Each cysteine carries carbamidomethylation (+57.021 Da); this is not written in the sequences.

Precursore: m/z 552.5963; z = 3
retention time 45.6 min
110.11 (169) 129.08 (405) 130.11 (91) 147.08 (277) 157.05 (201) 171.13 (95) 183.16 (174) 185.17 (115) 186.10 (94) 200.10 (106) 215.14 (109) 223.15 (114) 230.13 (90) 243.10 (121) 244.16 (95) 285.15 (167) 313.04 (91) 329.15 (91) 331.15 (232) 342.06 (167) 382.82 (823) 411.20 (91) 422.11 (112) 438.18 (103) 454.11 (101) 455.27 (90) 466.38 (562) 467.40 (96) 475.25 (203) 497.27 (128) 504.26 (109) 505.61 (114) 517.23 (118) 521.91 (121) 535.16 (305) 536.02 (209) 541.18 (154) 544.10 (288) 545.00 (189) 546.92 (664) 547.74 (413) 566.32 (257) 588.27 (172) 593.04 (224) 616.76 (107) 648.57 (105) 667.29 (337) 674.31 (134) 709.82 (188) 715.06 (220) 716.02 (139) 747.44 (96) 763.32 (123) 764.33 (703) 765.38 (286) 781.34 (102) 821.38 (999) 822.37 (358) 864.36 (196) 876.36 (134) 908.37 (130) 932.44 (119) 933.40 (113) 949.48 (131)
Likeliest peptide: QVDESSTKVDEYGAK (prob. 0.99)
Formula: C69H110N18O29
Theoretical neutral mass: 1654.7686 Da
Precursor error: -0.9 ppm
Explained intensity: 24%
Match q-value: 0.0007
Protein: General transcription and DNA repair factor IIH helicase/translocase subunit XPB (Ercc3, P49135)
Position in protein: 45-59
Measured neutral mass: 1654.767 Da
Ion assignments: 764.33 = y14^2, 546.92 = p-H2O^3, 129.08 = y1-H2O, 147.08 = y1, 593.04 = y11^2, 715.06 = y13^2, 541.18 = b5-H2O, 200.10 = a2 or y2-H2O, 438.18 = y4 or b8^2, 781.34 = y7, 454.11 = b4-H2O, 747.44 = b7

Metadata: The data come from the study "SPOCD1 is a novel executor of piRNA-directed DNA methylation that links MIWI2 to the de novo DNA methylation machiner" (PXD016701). Sample organism: Mus musculus. Sample conditions: material: foetal testis; time: embryonic day 16.5; genotype: Spocd1 HA-tagged (Spocd1HA/+); treatment: benzonase; extract: anti-HA immunoprecipitation. The sample was digested using trypsin. Recorded with HCD fragmentation (instrument: Orbitrap Fusion Lumos). Low-resolution MS/MS; allow 0.5 m/z on fragment masses.